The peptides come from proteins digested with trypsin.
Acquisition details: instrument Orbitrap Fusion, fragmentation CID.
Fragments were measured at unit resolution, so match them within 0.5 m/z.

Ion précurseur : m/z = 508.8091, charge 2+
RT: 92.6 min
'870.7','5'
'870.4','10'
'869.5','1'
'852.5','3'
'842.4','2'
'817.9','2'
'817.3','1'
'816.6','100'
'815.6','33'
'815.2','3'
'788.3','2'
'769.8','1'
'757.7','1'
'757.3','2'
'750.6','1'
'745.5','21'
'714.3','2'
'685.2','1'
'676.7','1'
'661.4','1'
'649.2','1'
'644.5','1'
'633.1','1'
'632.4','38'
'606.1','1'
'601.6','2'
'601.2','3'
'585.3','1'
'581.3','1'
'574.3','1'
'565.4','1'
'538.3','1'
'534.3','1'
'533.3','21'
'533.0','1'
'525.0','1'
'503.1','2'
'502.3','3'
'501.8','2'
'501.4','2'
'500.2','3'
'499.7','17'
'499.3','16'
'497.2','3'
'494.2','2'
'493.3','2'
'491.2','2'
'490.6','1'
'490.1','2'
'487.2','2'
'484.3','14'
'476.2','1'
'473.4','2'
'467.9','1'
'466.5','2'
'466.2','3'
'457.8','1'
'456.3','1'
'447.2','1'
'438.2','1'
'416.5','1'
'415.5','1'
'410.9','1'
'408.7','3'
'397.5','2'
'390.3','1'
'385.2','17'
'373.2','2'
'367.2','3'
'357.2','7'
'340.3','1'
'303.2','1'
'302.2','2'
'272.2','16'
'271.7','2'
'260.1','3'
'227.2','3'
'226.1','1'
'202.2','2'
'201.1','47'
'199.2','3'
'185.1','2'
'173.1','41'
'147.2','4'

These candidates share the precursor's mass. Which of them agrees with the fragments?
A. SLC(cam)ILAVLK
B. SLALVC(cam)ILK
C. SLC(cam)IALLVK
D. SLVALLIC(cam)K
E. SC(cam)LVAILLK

SLALVC(cam)ILK, listed as B.

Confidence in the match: 99%
Fragment annotation: 147.2: y1, 260.1: y2, 533.3: y4, 632.4: y5, 745.5: y6, 816.6: y7, 408.7: y7++, 201.1: b2, 272.2: b3, 385.2: b4, 484.3: b5, 870.4: b8, 367.2: b4-H2O, 852.5: b8-H2O, 173.1: a2, 357.2: a4, 499.7: precursor-H2O++, 534.3: y4 isotope